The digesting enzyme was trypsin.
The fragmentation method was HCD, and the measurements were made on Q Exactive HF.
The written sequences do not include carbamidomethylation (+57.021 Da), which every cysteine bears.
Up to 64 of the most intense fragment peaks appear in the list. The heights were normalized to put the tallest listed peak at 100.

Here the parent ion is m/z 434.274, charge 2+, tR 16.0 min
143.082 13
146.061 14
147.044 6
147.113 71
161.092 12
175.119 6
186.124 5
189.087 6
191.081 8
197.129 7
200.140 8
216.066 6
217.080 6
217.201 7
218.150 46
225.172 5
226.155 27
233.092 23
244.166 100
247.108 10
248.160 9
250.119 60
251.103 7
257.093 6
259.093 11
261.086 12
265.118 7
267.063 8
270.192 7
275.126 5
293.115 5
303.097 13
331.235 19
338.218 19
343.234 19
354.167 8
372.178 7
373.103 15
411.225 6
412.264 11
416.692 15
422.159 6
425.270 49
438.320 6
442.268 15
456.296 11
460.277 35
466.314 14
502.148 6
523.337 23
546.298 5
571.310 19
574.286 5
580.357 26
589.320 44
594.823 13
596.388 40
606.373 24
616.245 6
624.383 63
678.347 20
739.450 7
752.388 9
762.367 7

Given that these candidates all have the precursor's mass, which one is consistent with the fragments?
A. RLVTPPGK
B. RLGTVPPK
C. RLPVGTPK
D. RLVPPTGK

It is C, RLPVGTPK. Compare the matched b and y ions: 2 for A, 4 for B, 6 for C and 3 for D.

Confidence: confident, 98%
Assignments: y1 147.113, y2 244.166, b2 270.192, b4 466.314, b5 523.337, b6 624.383, y2-H2O 226.155, b6-H2O 606.373, a4 438.320, a6 596.388, p-H2O^2 425.270